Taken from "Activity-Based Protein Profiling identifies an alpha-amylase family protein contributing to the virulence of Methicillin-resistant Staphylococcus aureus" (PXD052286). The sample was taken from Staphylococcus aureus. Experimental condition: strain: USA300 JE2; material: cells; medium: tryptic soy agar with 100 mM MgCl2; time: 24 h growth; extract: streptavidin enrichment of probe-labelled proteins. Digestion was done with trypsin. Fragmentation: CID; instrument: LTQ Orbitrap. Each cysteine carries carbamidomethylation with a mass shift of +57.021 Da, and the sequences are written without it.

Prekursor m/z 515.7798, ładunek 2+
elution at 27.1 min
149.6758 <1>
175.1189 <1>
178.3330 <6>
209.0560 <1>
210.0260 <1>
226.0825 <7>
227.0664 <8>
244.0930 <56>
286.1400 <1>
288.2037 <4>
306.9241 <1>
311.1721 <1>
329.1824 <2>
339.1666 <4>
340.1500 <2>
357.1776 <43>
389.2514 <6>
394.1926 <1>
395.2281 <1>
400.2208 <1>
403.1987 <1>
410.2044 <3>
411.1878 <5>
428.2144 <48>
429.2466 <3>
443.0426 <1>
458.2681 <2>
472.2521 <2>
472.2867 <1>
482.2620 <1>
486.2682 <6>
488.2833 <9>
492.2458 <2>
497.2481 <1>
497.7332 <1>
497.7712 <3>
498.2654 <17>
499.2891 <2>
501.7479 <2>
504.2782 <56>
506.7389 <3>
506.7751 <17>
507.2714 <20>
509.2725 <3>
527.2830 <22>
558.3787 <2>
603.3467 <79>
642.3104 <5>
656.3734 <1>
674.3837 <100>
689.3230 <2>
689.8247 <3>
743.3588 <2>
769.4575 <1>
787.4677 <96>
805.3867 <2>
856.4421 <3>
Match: DQLAVDTLR [very strong, 99%]
Modifications: none
Elemental formula: C43H75N13O16
Intensity explained: 89%
Cleavages seen: 8 of 8
Observed mass: 1029.545 Da
Residues the ladder does not order: none
What each peak is:
175.12 y1+
226.08 b2-H2O+
227.07 b2-NH3+
244.09 b2+
286.14 internal AVD
288.20 y2+
329.18 a3+
339.17 b3-H2O+
340.15 b3-NH3+
357.18 b3+
389.25 y3+
400.22 a4+
410.20 b4-H2O+
411.19 b4-NH3+
428.21 b4+
458.27 y8++
486.27 y4-H2O+
499.29 a5+
504.28 y4+
506.78 precursor-H2O++
507.27 precursor-NH3++
509.27 b5-H2O+
527.28 b5+
603.35 y5+
642.31 b6+
656.37 y6-H2O+
674.38 y6+
743.36 b7+
769.46 y7-H2O+
787.47 y7+
856.44 b8+